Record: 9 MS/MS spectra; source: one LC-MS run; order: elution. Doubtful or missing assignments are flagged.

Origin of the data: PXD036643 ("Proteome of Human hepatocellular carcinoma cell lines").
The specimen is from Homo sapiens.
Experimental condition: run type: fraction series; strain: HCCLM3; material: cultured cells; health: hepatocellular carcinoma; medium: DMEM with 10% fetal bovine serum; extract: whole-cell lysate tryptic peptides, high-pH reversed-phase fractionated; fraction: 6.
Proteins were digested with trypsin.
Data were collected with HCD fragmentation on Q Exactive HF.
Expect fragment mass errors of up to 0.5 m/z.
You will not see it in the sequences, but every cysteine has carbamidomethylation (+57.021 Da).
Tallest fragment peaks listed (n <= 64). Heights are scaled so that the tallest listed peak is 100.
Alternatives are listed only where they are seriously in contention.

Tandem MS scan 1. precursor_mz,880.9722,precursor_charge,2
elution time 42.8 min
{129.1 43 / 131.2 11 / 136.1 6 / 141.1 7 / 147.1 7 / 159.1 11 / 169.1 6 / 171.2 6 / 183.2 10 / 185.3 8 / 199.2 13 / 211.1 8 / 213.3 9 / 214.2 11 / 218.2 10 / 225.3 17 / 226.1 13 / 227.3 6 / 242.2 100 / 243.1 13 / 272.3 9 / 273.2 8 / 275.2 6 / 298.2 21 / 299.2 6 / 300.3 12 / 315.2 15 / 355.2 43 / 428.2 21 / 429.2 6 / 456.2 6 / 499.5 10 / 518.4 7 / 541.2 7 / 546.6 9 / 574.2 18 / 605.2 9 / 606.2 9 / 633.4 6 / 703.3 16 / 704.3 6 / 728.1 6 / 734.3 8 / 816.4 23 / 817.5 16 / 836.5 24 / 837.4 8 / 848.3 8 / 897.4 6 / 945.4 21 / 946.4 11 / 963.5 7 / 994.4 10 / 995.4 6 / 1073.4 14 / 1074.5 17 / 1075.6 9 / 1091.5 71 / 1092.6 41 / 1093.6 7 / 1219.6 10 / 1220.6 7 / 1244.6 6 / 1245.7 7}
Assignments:
- y1, 147.1
- y2, 275.2
- y4, 518.4
- y5, 633.4
- y6, 734.3
- y7, 897.4
- y8, 994.4
- y9, 1091.5
- y9^2, 546.6
- y10, 1219.6
- y11^2, 703.3
- b2, 242.2
- b3, 355.2
- b4, 541.2
- y1-H2O, 129.1
- y9-H2O, 1073.4
- y9-NH3, 1074.5
- b2-NH3, 225.3
- a2, 214.2
- immonium Y, 136.1
- immonium W, 159.1
- y8 13C, 995.4
- y9-NH3 13C, 1075.6
- y9 13C, 1092.6
- y10 13C, 1220.6
Top hit: IQLWKPPYTDENKK via the M+1 peak
Estimated confidence: secure, 99%
Other contenders: none in contention
Monoisotopic mass: 1758.9305 Da; Matched intensity: 54%; Protein: NEDD8 ultimate buster 1 (NUB1, Q9Y5A7); Precursor neutral mass: 1759.930 Da (M+1 peak)

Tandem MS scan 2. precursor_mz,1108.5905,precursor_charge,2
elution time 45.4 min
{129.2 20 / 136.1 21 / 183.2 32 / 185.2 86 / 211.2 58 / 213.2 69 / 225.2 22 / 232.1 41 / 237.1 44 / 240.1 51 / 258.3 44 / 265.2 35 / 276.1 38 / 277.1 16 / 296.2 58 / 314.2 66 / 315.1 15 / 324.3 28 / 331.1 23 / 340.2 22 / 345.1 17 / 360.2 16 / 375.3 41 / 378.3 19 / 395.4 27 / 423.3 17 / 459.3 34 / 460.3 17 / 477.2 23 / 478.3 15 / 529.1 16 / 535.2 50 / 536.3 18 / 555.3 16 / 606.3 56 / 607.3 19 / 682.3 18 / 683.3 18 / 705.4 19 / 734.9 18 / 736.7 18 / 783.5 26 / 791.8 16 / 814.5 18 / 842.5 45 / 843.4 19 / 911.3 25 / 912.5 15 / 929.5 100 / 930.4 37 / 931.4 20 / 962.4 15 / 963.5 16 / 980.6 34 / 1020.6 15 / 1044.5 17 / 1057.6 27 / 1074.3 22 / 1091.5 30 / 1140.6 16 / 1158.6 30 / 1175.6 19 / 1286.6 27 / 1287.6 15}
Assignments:
- y2, 276.1
- y3, 375.3
- y4, 535.2
- y5, 606.3
- y8, 929.5
- y9, 1057.6
- b2, 213.2
- b3, 314.2
- b4, 477.2
- b6, 705.4
- b7, 842.5
- b10, 1158.6
- y1-H2O, 129.2
- b3-H2O, 296.2
- b4-H2O, 459.3
- b10-H2O, 1140.6
- a2, 185.2
- a7 or y7-H2O, 814.5
- b11 or y11, 1286.6
- immonium Y, 136.1
- y4 13C, 536.3
- y5 13C, 607.3
- b7 13C, 843.4
- y8 13C, 930.4
Top hit: VITYLDHSTQKPLIACVEK via the M+1 peak
Estimated confidence: secure, 99%
Other contenders: none in contention
Monoisotopic mass: 2214.1718 Da; Matched intensity: 50%; Protein: Cullin-4A (CUL4A, Q13619); Precursor neutral mass: 2215.166 Da (M+1 peak)

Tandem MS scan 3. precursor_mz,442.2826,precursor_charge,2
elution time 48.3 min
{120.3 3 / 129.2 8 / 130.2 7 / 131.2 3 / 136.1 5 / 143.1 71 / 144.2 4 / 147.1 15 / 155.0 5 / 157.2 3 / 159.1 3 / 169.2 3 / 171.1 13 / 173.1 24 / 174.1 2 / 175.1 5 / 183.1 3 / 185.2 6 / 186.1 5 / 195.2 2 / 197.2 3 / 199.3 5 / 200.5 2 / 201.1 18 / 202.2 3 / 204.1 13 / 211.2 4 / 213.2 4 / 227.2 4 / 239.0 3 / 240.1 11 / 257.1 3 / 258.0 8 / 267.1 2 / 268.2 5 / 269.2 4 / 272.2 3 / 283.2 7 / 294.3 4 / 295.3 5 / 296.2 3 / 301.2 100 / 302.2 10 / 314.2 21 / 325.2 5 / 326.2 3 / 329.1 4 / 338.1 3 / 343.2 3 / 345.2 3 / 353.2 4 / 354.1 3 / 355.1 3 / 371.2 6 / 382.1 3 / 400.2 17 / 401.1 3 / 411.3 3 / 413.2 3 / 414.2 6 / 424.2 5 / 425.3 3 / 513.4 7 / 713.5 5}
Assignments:
- y1, 147.1
- y2, 204.1
- y3, 301.2
- y4, 400.2
- y4^2, 201.1
- y5, 513.4
- y7, 713.5
- b2, 171.1
- b3, 258.0
- b4, 371.2
- y1-H2O, 129.2
- y3-H2O, 283.2
- b3-H2O, 240.1
- b4-H2O, 353.2
- a2, 143.1
- y4 13C, 401.1
Top hit: GISLIVPGK
Estimated confidence: secure, 99%
Other contenders: none in contention
Monoisotopic mass: 882.5539 Da; Precursor error: -3.6 ppm; Matched intensity: 58%; Protein: Rap1 GTPase-activating protein 1 (RAP1GAP, P47736); Precursor neutral mass: 882.551 Da; Cleavage: one end was not made by the enzyme

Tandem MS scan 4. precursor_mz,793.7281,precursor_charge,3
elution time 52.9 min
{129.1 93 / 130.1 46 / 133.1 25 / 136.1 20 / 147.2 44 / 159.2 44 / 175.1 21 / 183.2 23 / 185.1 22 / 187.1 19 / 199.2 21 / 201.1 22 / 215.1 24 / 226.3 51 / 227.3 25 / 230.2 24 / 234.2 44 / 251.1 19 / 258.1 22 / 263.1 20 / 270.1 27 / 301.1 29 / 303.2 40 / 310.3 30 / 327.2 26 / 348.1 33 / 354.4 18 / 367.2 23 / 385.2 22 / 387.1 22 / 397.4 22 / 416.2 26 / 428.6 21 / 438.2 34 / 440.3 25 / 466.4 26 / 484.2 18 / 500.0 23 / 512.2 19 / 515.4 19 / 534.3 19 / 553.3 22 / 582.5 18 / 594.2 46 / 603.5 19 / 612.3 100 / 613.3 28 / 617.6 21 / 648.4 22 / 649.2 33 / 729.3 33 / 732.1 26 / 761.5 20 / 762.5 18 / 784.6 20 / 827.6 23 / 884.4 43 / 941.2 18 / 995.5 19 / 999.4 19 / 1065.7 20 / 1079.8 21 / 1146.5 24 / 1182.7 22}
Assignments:
- y1, 147.2
- y3, 303.2
- y5, 515.4
- y6, 612.3
- y9, 827.6
- y10, 884.4
- y11, 999.4
- y12, 1146.5
- y17^3, 582.5
- b2, 201.1
- b4, 385.2
- b9, 995.5
- b11^2, 617.6
- y1-H2O, 129.1
- b3-H2O, 270.1
- b4-H2O, 367.2
- y6 13C, 613.3
Top hit: LSSPLHFVNTHFN[Deamidated]GAGSPPDGVK
Estimated confidence: secure, 98%
Other contenders: none in contention
Monoisotopic mass: 2378.1655 Da; Precursor error: -1.3 ppm; Matched intensity: 33%; Protein: Reticulophagy regulator 2 (RETREG2, Q8NC44); Precursor neutral mass: 2378.162 Da

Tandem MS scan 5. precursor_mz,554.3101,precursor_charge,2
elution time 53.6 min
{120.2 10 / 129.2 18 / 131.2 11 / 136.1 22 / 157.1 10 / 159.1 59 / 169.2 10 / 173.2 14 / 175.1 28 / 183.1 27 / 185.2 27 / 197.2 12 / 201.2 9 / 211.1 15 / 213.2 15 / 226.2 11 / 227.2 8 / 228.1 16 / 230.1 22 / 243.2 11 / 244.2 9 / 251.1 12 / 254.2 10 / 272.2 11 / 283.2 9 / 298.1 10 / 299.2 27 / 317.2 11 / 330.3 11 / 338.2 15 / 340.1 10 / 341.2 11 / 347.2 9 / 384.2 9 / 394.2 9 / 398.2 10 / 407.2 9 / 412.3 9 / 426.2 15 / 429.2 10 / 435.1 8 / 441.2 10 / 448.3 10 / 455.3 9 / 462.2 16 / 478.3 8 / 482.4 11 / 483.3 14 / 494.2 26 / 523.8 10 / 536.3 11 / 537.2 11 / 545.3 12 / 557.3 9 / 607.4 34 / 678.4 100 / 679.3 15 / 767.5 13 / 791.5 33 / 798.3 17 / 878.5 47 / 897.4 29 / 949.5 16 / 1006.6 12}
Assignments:
- y1, 175.1
- y3, 347.2
- y4, 494.2
- y5, 607.4
- y6, 678.4
- y7, 791.5
- y8, 878.5
- y9, 949.5
- y10, 1006.6
- b2, 159.1
- b3, 230.1
- b4, 317.2
- y1-H2O, 157.1
- y2-H2O, 228.1
- b4-H2O, 299.2
- b5-H2O, 412.3
- b6-H2O, 483.3
- precursor-H2O^2, 545.3
- y6 13C, 679.3
Top hit: TGASIALFTAR
Estimated confidence: secure, 99%
Other contenders: none in contention
Monoisotopic mass: 1106.6084 Da; Precursor error: -2.5 ppm; Matched intensity: 47%; Protein: Tyrosine-protein phosphatase non-receptor type 9 (PTPN9, P43378); Precursor neutral mass: 1106.606 Da; Cleavage: one end was not made by the enzyme

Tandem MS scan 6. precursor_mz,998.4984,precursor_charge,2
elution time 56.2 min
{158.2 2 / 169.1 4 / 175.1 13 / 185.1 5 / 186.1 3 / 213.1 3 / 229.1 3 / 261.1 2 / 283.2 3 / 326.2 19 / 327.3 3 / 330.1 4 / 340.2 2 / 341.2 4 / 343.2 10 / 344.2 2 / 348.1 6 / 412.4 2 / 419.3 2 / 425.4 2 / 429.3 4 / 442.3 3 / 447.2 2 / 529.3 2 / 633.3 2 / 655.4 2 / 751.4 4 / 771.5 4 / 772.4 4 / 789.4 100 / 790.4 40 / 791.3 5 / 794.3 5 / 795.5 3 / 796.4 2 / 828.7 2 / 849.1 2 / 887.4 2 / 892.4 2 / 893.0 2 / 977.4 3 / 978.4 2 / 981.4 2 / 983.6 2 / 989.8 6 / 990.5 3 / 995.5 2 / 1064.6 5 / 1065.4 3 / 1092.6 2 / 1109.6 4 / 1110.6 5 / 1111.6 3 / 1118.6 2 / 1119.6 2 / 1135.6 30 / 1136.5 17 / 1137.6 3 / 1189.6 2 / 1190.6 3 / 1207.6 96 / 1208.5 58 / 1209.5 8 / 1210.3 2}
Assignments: none made
Top hit: unidentified
Precursor neutral mass: 1994.982 Da

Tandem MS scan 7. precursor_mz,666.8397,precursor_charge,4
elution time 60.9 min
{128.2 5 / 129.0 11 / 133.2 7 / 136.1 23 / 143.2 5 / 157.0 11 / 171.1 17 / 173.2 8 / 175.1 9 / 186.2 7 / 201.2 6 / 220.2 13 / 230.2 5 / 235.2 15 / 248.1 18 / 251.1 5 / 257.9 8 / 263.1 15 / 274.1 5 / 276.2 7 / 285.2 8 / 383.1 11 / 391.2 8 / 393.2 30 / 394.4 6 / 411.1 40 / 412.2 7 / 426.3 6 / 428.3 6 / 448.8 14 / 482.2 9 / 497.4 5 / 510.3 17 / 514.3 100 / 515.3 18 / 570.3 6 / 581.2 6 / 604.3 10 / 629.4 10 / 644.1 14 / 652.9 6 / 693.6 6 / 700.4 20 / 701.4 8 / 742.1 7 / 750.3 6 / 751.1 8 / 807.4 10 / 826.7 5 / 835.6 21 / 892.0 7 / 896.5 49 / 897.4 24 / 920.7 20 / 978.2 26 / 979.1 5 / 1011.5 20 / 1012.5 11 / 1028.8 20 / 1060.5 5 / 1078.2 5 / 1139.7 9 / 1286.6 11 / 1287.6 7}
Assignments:
- y1, 175.1
- y4, 514.3
- y5, 629.4
- y6, 700.4
- y8, 896.5
- y8^2, 448.8
- y9, 1011.5
- y10, 1139.7
- y10^2, 570.3
- y11, 1286.6
- y12^2, 693.6
- y15^2, 835.6
- y16^2, 892.0
- y17^2, 920.7
- y18^2, 978.2
- y19^2, 1028.8
- y20^2, 1078.2
- b2, 248.1
- b3, 411.1
- b4, 510.3
- y1-H2O, 157.0
- y2-H2O, 285.2
- a3, 383.1
- a4, 482.2
- y14^2 or b7-H2O, 807.4
- immonium Y, 136.1
- b3 13C, 412.2
- y4 13C, 515.3
- y6 13C, 701.4
- y8 13C, 897.4
- y9 13C, 1012.5
- y11 13C, 1287.6
Top hit: CSYVVTN[Deamidated]GLGINVFKDPVADPNKR
Estimated confidence: probable, 95%
Other contenders: none in contention
Monoisotopic mass: 2663.3377 Da; Precursor error: -3.0 ppm; Matched intensity: 68%; Protein: Nicotinamide phosphoribosyltransferase (NAMPT, P43490); Precursor neutral mass: 2663.330 Da

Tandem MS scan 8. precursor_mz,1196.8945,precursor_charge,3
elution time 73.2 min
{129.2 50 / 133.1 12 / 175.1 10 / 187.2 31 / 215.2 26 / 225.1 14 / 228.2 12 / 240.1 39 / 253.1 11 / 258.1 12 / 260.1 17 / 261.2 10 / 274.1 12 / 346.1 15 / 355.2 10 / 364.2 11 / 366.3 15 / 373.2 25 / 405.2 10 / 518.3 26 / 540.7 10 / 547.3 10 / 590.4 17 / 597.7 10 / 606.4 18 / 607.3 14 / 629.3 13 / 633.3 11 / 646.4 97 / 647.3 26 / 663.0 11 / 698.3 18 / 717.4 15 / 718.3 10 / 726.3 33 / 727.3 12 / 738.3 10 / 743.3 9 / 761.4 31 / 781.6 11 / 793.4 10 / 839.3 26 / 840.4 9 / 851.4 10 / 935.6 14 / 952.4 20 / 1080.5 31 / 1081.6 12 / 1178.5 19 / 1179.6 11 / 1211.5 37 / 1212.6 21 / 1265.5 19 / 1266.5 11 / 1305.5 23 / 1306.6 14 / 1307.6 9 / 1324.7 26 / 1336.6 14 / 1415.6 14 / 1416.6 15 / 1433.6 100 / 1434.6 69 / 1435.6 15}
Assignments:
- y4, 547.3
- y4^2, 274.1
- y5, 646.4
- y6, 761.4
- y10, 1178.5
- y11, 1265.5
- y11^2, 633.3
- y12, 1336.6
- y13, 1433.6
- y13^2, 717.4
- y21^3, 793.4
- b2, 215.2
- b3, 346.1
- b6, 726.3
- b7, 839.3
- b8, 952.4
- b9, 1080.5
- b9^2, 540.7
- b10, 1211.5
- b10^2, 606.4
- b11, 1324.7
- b11^2, 663.0
- y1-H2O, 129.2
- y2-H2O, 258.1
- y3-H2O, 373.2
- y5-NH3, 629.3
- y13-H2O, 1415.6
- y13-NH3, 1416.6
- a2, 187.2
- a6, 698.3
- y6-H2O or b12^2, 743.3
- y5 13C, 647.3
- b6 13C, 727.3
- b7 13C, 840.4
- b9 13C, 1081.6
- y10 13C, 1179.6
- b10 13C, 1212.6
- y11 13C, 1266.5
- y13 13C, 1434.6
Top hit: DVMQN[Deamidated]HLLQMLCLVAMEKPASTNSDDVRDEK
Estimated confidence: favoured, 70%
Other contenders: DVMQ[Deamidated]NHLLQMLCLVAMEKPASTNSDDVRDEK, outside chance, 25%
The fragments leave the site open.
Protein: Glucose-6-phosphate 1-dehydrogenase (G6PD, P11413); Precursor neutral mass: 3587.662 Da

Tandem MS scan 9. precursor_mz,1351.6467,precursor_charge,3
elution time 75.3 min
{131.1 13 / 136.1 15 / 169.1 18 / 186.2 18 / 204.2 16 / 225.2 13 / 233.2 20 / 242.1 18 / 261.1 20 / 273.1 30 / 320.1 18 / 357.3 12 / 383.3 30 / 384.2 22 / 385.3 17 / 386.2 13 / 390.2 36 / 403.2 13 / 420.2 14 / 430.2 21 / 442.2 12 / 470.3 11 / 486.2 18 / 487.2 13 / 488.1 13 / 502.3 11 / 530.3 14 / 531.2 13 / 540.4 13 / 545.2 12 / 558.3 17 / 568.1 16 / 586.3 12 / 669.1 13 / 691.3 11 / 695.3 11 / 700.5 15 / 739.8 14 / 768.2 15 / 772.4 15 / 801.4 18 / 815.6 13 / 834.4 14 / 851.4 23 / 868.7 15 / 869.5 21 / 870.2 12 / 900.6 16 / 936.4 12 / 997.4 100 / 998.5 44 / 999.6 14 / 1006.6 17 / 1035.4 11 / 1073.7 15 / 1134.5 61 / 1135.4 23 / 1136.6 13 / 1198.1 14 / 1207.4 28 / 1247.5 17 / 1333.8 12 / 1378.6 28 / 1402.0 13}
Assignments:
- y4, 430.2
- y5, 586.3
- y7, 801.4
- y9, 997.4
- y10, 1134.5
- y11, 1247.5
- y12, 1378.6
- y19^2, 1073.7
- b2, 242.1
- a5, 486.2
- immonium Y, 136.1
- y9 13C, 998.5
- y10 13C, 1135.4
Top hit: LQSGQFGDVGFNPYEPAVDFFSGDVMIHPVTNRPADK via the M+1 peak
Estimated confidence: secure, 98%
Other contenders: none in contention
Monoisotopic mass: 4050.9211 Da; Matched intensity: 33%; Protein: Ribosome biogenesis protein BOP1 (BOP1, Q14137); Precursor neutral mass: 4051.918 Da (M+1 peak)